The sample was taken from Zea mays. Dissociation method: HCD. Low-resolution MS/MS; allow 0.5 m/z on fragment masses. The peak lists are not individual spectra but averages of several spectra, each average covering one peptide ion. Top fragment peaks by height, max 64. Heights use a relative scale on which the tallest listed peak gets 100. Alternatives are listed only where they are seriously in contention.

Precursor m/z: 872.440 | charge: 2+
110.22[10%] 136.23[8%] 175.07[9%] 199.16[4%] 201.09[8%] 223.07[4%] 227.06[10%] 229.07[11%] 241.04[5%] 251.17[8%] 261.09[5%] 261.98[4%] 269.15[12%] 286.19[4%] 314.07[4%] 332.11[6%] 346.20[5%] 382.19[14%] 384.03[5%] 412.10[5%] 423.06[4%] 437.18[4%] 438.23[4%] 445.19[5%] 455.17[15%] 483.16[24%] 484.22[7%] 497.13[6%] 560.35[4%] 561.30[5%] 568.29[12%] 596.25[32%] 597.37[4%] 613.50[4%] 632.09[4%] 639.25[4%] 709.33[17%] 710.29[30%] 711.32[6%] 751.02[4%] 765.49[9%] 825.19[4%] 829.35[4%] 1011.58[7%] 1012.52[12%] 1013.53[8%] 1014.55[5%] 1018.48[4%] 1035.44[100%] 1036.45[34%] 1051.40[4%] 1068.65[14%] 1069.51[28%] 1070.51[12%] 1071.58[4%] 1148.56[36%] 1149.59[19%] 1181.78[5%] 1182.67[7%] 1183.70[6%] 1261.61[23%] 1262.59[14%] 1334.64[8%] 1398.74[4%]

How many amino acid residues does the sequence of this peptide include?
Residue count: 15.

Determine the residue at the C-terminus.
Arginine (R)

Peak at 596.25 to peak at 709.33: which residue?
The peaks are 113.08 apart, matching leucine or isoleucine (L/I) with residue mass 113.08.

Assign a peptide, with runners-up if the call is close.
1. VDMHLLPLDASEFTR, near certain

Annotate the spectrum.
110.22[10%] [immonium H] 136.23[8%] [?] 175.07[9%] [y1] 199.16[4%] [?] 201.09[8%] [?] 223.07[4%] [?] 227.06[10%] [?] 229.07[11%] [?] 241.04[5%] [?] 251.17[8%] [?] 261.09[5%] [?] 261.98[4%] [?] 269.15[12%] [?] 286.19[4%] [?] 314.07[4%] [?] 332.11[6%] [?] 346.20[5%] [b3] 382.19[14%] [?] 384.03[5%] [?] 412.10[5%] [?] 423.06[4%] [y3] 437.18[4%] [?] 438.23[4%] [?] 445.19[5%] [?] 455.17[15%] [a4] 483.16[24%] [b4] 484.22[7%] [b4 M+1] 497.13[6%] [?] 560.35[4%] [?] 561.30[5%] [?] 568.29[12%] [a5] 596.25[32%] [b5] 597.37[4%] [b5 M+1] 613.50[4%] [?] 632.09[4%] [?] 639.25[4%] [y5] 709.33[17%] [b6] 710.29[30%] [y6] 711.32[6%] [y6 M+1] 751.02[4%] [?] 765.49[9%] [y13++] 825.19[4%] [y7] 829.35[4%] [?] 1011.58[7%] [?] 1012.52[12%] [?] 1013.53[8%] [?] 1014.55[5%] [?] 1018.48[4%] [y9-NH3] 1035.44[100%] [y9] 1036.45[34%] [y9 M+1] 1051.40[4%] [?] 1068.65[14%] [?] 1069.51[28%] [?] 1070.51[12%] [?] 1071.58[4%] [?] 1148.56[36%] [y10] 1149.59[19%] [y10 M+1] 1181.78[5%] [?] 1182.67[7%] [?] 1183.70[6%] [?] 1261.61[23%] [y11] 1262.59[14%] [y11 M+1] 1334.64[8%] [?] 1398.74[4%] [y12]

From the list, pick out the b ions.
b3, b4, b5 and b6.

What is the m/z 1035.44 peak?
The identity of the m/z 1035.44 peak is y9: the last 9 residues (PLDASEFTR), charge 1+.